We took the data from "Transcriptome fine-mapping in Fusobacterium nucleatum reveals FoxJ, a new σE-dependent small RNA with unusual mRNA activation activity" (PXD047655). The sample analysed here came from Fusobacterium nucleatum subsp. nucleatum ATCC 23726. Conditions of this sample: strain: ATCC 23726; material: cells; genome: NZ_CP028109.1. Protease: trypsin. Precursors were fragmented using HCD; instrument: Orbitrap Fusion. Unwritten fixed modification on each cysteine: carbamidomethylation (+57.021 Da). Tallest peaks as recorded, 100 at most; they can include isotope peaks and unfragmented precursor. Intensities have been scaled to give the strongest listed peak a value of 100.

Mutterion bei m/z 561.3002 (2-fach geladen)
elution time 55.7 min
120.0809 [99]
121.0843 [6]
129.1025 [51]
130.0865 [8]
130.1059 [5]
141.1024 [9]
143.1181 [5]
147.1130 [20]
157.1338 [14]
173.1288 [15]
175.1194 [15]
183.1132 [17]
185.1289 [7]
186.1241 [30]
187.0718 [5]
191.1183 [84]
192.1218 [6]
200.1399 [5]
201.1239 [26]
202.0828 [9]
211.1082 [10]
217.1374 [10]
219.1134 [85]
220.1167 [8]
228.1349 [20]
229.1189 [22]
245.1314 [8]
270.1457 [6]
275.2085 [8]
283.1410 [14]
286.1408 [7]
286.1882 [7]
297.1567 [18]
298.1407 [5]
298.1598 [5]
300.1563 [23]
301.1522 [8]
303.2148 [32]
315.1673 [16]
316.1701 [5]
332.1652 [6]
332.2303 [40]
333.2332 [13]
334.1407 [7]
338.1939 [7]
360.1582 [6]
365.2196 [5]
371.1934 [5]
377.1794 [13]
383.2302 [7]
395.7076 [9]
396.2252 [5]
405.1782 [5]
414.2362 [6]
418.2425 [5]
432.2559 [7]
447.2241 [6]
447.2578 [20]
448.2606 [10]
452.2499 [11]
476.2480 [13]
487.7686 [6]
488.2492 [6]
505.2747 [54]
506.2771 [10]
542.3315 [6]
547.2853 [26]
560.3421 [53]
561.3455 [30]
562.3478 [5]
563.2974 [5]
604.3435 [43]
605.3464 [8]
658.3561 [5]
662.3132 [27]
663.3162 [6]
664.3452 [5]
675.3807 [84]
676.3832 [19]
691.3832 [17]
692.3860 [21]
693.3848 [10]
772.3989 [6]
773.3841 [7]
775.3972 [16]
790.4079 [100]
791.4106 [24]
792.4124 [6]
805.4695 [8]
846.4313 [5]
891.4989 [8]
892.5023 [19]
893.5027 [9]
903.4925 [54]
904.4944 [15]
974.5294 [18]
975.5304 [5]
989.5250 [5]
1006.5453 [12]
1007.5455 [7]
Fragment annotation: y1 at 147.1130, y2 at 303.2148, y3 at 418.2425, y4 at 505.2747, y5 at 604.3435, y6 at 675.3807, y6++ at 338.1939, y7 at 790.4079, y7++ at 395.7076, y8 at 903.4925, y8++ at 452.2499, y9 at 974.5294, y9++ at 487.7686, b2 at 219.1134, b4 at 447.2241, b9++ at 488.2492, y1-H2O at 129.1025, y1-NH3 at 130.0865, y2-NH3 at 286.1882, y6-NH3 at 658.3561, y7-H2O at 772.3989, y7-NH3 at 773.3841, a2 at 191.1183, int AL-CO at 157.1338, int AL at 185.1289, int DA at 187.0718, int LD-CO at 201.1239, int LD at 229.1189, int DAV at 286.1408, int ALD at 300.1563, int ALDA at 371.1934, immonium F at 120.0809, immonium F isotope at 121.0843, y1-H2O isotope at 130.1059, a2 isotope at 192.1218, b2 isotope at 220.1167, y4 isotope at 506.2771, y5 isotope at 605.3464, y6 isotope at 676.3832, y7 isotope at 791.4106, y7 2nd isotope at 792.4124, y8 isotope at 904.4944, y9 isotope at 975.5304
Peptide matches:
1. FALDAVSDRK (almost certain)
Formula: C49H80N14O16
Theoretical neutral mass: 1120.5877 Da
Explained intensity: 59%
Bond coverage: 9 of 9
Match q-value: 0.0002
From protein: Putative iron-sulfur cluster-binding protein (HMPREF0397_1653, D5REL8)
Organism: Fusobacterium nucleatum
Observed mass: 1120.586 Da
Residues the ladder does not order: none